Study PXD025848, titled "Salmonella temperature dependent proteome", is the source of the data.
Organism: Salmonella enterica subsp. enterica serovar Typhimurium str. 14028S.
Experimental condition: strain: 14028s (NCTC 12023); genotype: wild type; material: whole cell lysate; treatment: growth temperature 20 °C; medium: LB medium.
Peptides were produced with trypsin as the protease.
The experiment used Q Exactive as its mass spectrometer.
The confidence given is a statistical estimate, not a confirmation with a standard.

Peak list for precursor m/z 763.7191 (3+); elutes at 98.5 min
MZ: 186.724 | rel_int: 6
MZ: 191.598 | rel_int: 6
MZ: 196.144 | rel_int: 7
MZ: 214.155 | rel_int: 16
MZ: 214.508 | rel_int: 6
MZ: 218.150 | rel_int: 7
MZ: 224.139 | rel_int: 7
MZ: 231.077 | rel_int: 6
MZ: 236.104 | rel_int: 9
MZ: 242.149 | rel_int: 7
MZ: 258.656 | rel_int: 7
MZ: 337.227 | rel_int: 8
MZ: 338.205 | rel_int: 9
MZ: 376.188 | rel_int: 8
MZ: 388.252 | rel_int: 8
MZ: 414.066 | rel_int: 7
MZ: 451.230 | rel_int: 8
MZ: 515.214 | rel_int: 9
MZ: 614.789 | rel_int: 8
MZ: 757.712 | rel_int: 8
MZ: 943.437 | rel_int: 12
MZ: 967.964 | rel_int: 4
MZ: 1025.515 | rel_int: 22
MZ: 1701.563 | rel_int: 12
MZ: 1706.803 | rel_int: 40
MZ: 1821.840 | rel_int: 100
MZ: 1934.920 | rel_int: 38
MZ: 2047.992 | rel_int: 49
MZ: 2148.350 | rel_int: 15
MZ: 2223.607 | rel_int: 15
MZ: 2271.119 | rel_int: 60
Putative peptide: QILLDTYYGRDFTEGEVAAK (0.90)
Chemical formula: C103H157N25O34
Monoisotopic mass: 2288.1325 Da
Matched intensity: 58%
Bonds covered: 6 of 19
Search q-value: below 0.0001
Identified fragments:
  214.155 a2
  218.150 y2
  224.139 b2-H2O
  242.149 b2
  337.227 b3-H2O
  338.205 b3-NH3
  388.252 y4
  757.712 parent-H2O^3
  967.964 y17^2
  1706.803 y15
  1821.840 y16
  1934.920 y17
  2047.992 y18